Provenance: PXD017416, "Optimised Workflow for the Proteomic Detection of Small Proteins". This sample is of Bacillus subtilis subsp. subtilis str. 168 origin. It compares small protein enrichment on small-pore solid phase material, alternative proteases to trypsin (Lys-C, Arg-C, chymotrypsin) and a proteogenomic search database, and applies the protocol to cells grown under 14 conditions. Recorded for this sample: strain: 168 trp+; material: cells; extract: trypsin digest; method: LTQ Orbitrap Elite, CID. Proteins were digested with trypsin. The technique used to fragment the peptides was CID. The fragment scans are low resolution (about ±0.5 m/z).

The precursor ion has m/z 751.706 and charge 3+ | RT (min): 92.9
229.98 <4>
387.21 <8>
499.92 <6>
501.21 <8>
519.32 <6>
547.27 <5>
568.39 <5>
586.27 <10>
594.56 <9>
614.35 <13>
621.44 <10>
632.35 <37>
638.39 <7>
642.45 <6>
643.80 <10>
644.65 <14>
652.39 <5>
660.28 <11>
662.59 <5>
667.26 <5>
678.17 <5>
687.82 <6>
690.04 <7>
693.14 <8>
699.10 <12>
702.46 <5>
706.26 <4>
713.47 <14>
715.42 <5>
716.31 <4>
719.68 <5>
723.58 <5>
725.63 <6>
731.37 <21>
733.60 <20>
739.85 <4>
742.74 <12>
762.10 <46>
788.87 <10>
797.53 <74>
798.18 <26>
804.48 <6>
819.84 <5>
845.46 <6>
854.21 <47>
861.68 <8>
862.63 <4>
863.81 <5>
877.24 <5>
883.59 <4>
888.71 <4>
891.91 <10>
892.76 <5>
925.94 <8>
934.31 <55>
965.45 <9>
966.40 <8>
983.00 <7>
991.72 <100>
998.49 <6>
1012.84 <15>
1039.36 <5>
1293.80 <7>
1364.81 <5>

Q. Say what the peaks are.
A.
y7 804.48
y8 +G 861.68
y9 +H 998.49
y9^2 499.92
y12^2 +GSV 621.44
y13^2 +L 678.17
y15^2 +PA 762.10
y16^2 +A 797.53
y17^2 +L 854.21
y18^2 +C(cam) 934.31
y19^2 +D 991.72
y20^3 +I 699.10
b4 387.21
b5 +C(cam) 547.27
b6 +L 660.28
b7 +A 731.37
b15^2 725.63
b20^2 1012.84
b6-18 642.45
b19^3 or a6 632.35
y14^2 or b7-18 713.47
y16-18^2 or y16-17^2 788.87
y8 iso1 862.63

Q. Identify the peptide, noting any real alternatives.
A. TGIDC(cam)LAPALGSVHGPYKGEPN, 0.99

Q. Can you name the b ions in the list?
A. b4, b5, b6, b7, b15 and b20.

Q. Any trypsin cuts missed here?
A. It contains 1, located after K18.